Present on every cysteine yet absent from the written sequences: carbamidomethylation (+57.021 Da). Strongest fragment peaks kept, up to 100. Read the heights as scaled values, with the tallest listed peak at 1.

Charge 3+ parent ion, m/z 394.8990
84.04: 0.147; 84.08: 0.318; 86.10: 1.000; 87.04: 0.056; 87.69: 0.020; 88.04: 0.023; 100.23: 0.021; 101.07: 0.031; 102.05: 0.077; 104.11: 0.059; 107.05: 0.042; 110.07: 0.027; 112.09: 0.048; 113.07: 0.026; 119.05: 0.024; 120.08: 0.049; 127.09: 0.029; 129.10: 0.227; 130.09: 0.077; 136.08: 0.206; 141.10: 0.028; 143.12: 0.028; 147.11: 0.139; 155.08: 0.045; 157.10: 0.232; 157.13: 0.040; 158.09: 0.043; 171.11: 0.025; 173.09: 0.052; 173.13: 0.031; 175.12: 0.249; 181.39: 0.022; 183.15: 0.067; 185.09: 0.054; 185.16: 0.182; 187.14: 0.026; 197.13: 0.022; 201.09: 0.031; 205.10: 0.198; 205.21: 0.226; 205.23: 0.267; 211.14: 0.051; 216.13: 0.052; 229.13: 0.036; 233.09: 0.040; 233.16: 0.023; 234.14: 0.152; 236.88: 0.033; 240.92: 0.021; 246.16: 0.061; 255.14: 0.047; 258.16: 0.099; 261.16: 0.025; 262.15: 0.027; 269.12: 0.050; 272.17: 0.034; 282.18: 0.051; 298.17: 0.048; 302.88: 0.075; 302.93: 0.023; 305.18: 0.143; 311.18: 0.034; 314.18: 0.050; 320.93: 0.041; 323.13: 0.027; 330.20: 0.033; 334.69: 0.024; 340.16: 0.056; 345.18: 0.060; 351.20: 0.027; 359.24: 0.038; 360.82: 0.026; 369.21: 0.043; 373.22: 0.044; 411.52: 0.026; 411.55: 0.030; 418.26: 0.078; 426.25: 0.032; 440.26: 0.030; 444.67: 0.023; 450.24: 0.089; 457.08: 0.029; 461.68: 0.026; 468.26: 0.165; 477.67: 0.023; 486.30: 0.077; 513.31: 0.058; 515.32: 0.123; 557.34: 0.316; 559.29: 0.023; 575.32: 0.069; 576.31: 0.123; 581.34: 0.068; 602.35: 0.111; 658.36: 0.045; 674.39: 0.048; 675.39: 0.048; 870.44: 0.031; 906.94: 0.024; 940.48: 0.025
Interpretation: KAGGPGISPLASK (confidence 99%)
Mods: none
Chemical formula: C52H91N15O16
Precursor error: -1.4 ppm
Share of listed intensity explained: 41%
Protein match: Obscurin (Obscn, A2AAJ9)
Protein positions: 5771-5783
Taxon: Mus musculus
Measured neutral mass: 1181.675 Da
Assignments: {"imm K-NH3": 84.08, "imm L/I": 86.10, "b3-H2O(2+)": 120.08, "y1-H2O": 129.10, "y1-NH3": 130.09, "y1": 147.11, "y2-H2O": 216.13, "y2": 234.14, "y5(2+)": 258.16, "internal GGPG": 269.12, "internal PLA": 282.18, "internal ISP": 298.17, "y3": 305.18, "b4": 314.18, "b8(2+)": 334.69, "internal SPLA": 369.21, "y4": 418.26, "y9-H2O(2+)": 426.25, "a6": 440.26, "b6-H2O": 450.24, "b6": 468.26, "y5": 515.32, "b7": 581.34, "y6": 602.35}

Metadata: Taxon: Mus musculus. Heart lysates in RIPA buffer immunoprecipitated with anti-DBT, anti-MCCA or IgG on protein G beads; tryptic peptides analysed label-free by nanoLC C18 on Q Exactive HF, positive ESI, data-dependent acquisition. Proteolysis was carried out with trypsin. Fragmentation type: HCD.